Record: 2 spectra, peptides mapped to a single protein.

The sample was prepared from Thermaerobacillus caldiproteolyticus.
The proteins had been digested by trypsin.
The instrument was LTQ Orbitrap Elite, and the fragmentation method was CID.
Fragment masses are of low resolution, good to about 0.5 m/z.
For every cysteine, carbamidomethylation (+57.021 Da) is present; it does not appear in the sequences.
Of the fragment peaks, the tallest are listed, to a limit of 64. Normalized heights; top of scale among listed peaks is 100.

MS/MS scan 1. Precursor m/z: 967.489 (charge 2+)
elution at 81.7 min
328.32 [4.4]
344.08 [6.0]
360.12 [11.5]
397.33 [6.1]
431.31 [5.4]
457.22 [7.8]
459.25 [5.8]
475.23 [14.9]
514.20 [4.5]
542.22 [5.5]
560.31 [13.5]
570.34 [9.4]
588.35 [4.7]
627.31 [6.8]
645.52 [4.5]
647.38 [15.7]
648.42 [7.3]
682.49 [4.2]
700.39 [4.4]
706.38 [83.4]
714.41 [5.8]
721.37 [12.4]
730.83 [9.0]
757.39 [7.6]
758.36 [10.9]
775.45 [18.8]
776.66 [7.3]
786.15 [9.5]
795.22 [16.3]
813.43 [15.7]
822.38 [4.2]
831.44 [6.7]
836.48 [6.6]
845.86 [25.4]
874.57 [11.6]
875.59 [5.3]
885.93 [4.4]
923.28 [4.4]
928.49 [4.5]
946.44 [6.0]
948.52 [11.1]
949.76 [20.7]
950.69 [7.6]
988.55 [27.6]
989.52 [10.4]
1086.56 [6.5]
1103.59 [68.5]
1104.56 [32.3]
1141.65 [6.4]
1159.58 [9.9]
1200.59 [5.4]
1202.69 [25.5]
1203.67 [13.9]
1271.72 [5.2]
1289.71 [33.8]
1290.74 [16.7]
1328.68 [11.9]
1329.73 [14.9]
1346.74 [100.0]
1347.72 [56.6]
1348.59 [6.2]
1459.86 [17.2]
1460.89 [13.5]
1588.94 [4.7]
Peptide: MLTEIGSVDNVQSYIHK
Match probability: 99%
Other possibilities: n/a
Fragment ions: 397.33 y3; 647.38 y5; 775.45 y6; 874.57 y7; 988.55 y8; 1103.59 y9; 1202.69 y10; 1289.71 y11; 1346.74 y12; 1459.86 y13; 1588.94 y14; 795.22 y14(2+); 475.23 b4; 588.35 b5; 831.44 b8; 946.44 b9; 1159.58 b11; 757.39 y6-18; 758.36 y6-17; 1086.56 y9-17; 1271.72 y11-18; 1328.68 y12-18; 1329.73 y12-17; 721.37 y13-18(2+); 786.15 y14-18(2+); 836.48 y15-18(2+); 328.32 b3-18; 457.22 b4-18; 570.34 b5-18; 627.31 b6-18; 714.41 b7-18; 813.43 b8-18; 928.49 b9-18; 1141.65 b11-18; 560.31 y4 or a5; 648.42 y5+i; 875.59 y7+i; 989.52 y8+i; 1104.56 y9+i; 1203.67 y10+i; 1290.74 y11+i; 1347.72 y12+i; 1460.89 y13+i

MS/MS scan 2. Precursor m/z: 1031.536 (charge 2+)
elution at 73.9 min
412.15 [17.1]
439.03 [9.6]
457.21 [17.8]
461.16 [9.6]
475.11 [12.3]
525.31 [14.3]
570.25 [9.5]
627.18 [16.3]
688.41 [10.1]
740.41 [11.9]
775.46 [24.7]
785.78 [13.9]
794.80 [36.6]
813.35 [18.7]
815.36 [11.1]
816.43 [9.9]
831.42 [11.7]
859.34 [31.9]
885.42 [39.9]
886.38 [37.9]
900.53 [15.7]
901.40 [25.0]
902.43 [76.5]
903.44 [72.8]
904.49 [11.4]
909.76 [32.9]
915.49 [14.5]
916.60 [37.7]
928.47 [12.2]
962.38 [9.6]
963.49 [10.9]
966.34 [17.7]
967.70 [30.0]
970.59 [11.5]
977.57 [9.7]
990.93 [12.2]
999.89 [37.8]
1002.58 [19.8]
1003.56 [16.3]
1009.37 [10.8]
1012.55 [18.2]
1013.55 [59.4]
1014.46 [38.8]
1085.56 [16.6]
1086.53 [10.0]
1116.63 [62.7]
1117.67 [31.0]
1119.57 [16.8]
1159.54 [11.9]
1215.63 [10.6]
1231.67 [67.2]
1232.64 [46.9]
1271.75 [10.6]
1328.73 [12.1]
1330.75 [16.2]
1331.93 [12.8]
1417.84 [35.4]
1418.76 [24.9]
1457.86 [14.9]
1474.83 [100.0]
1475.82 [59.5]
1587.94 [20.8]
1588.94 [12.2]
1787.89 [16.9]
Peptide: MLTEIGSVDNVQSYIHKK
Match probability: 99%
Other possibilities: n/a
Fragment ions: 412.15 y3; 525.31 y4; 688.41 y5; 775.46 y6; 1002.58 y8; 1116.63 y9; 1231.67 y10; 1330.75 y11; 1417.84 y12; 1474.83 y13; 1587.94 y14; 794.80 y14(2+); 859.34 y15(2+); 909.76 y16(2+); 475.11 b4; 831.42 b8; 1159.54 b11; 1787.89 b16; 900.53 y16-18(2+); 457.21 b4-18; 570.25 b5-18; 813.35 b8-18; 928.47 b9-18; 1117.67 y9+i; 1232.64 y10+i; 1331.93 y11+i; 1418.76 y12+i; 1475.82 y13+i; 1588.94 y14+i

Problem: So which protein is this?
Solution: Citrate synthase (HNR31_000537, A0A7V9Z4C9).

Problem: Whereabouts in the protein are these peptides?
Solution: MLTEIGSVDNVQSYIHK (228-244), MLTEIGSVDNVQSYIHKK (228-245).

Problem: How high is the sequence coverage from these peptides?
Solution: The peptides include 18 of the 372 residues of the protein (5%).